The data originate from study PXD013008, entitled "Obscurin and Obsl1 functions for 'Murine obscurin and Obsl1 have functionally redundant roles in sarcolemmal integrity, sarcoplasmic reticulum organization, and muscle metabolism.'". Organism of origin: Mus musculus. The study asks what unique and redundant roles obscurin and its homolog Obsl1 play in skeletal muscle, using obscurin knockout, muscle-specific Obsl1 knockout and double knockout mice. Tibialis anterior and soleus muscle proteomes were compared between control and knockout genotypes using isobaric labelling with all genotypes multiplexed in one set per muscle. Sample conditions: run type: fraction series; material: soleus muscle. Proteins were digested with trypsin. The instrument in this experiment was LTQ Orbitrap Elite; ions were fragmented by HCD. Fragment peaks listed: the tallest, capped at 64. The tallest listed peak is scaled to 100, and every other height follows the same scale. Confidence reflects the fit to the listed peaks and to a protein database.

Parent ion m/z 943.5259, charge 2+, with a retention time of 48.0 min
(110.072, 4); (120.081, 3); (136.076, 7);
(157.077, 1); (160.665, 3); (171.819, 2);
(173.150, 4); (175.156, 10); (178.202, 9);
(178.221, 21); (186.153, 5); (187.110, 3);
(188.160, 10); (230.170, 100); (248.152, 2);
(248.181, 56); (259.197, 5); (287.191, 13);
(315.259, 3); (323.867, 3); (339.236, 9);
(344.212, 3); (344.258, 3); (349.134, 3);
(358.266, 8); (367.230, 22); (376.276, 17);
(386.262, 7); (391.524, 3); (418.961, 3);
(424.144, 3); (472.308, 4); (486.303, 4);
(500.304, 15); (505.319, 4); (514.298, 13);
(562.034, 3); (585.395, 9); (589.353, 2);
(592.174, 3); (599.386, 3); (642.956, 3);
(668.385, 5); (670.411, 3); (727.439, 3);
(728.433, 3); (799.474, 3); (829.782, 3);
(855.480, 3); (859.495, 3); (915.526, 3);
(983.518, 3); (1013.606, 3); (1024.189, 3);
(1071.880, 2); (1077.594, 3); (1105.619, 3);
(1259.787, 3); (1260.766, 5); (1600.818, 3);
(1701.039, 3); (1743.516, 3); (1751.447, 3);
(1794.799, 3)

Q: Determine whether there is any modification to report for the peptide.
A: Yes, namely a TMT 6/10/11-plex tag on the N-terminus and a TMT 6/10/11-plex tag on K14.

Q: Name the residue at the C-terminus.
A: It is lysine (K).

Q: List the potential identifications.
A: (+229.16)-GVNIGGAGSYIYEK(+229.16) (firm, 99%)

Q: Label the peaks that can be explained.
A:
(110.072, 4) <none>; (120.081, 3) <none>; (136.076, 7) <imm(Y)>;
(157.077, 1) <none>; (160.665, 3) <none>; (171.819, 2) <none>;
(173.150, 4) <none>; (175.156, 10) <none>; (178.202, 9) <none>;
(178.221, 21) <none>; (186.153, 5) <none>; (187.110, 3) <none>;
(188.160, 10) <none>; (230.170, 100) <intact tag>; (248.152, 2) <none>;
(248.181, 56) <none>; (259.197, 5) <a1>; (287.191, 13) <b1>;
(315.259, 3) <none>; (323.867, 3) <none>; (339.236, 9) <none>;
(344.212, 3) <none>; (344.258, 3) <none>; (349.134, 3) <none>;
(358.266, 8) <a2>; (367.230, 22) <none>; (376.276, 17) <y1>;
(386.262, 7) <b2>; (391.524, 3) <none>; (418.961, 3) <none>;
(424.144, 3) <none>; (472.308, 4) <a3>; (486.303, 4) <none>;
(500.304, 15) <b3>; (505.319, 4) <y2>; (514.298, 13) <none>;
(562.034, 3) <none>; (585.395, 9) <none>; (589.353, 2) <none>;
(592.174, 3) <none>; (599.386, 3) <none>; (642.956, 3) <none>;
(668.385, 5) <y3>; (670.411, 3) <b5>; (727.439, 3) <b6>;
(728.433, 3) <none>; (799.474, 3) <none>; (829.782, 3) <none>;
(855.480, 3) <b8>; (859.495, 3) <none>; (915.526, 3) <none>;
(983.518, 3) <none>; (1013.606, 3) <none>; (1024.189, 3) <none>;
(1071.880, 2) <none>; (1077.594, 3) <none>; (1105.619, 3) <none>;
(1259.787, 3) <none>; (1260.766, 5) <none>; (1600.818, 3) <none>;
(1701.039, 3) <none>; (1743.516, 3) <none>; (1751.447, 3) <none>;
(1794.799, 3) <none>